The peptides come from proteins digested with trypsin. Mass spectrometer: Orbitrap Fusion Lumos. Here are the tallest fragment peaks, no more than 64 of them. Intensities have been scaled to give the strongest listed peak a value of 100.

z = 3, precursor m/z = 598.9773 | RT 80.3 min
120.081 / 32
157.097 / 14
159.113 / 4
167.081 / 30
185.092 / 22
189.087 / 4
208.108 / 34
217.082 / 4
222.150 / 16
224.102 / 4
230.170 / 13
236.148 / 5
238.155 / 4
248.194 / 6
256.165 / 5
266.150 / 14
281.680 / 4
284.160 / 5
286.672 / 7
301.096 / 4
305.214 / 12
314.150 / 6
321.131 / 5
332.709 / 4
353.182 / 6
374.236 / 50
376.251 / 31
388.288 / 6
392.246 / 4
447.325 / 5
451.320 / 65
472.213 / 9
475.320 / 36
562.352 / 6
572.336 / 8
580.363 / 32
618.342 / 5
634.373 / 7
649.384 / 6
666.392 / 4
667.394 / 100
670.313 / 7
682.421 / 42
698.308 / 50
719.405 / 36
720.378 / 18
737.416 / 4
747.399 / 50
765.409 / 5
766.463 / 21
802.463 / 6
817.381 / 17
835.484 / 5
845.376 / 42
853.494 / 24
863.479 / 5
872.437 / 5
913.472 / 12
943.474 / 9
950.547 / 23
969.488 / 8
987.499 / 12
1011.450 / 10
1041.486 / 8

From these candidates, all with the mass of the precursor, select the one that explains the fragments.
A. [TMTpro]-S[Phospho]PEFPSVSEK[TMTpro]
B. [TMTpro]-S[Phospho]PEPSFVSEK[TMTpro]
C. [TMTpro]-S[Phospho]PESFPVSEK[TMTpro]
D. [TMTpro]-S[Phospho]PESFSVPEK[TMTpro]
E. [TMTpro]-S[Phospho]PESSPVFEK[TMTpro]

The answer is A, [TMTpro]-S[Phospho]PEFPSVSEK[TMTpro]. The number of matched b and y ions is 9 for A, 6 for B, 6 for C, 4 for D and 4 for E.

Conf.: high
Marked peaks: 451.320 -> y1, 580.363 -> y2, 667.394 -> y3, 766.463 -> y4, 853.494 -> y5, 950.547 -> y6, 472.213 -> b1, 698.308 -> b3, 845.376 -> b4, 562.352 -> y2-H2O, 281.680 -> y2-H2O²⁺, 649.384 -> y3-H2O, 835.484 -> y5-H2O, 747.399 -> b4-H3PO4, 1011.450 -> b6-H2O, 670.313 -> a3, 817.381 -> a4, 157.097 -> int. PS-CO, 167.081 -> int. PS-H2O, 185.092 -> int. PS, 189.087 -> int. SE-CO, 217.082 -> int. SE, 266.150 -> int. PSV-H2O, 284.160 -> int. PSV, 120.081 -> F immonium, 305.214 -> tag ion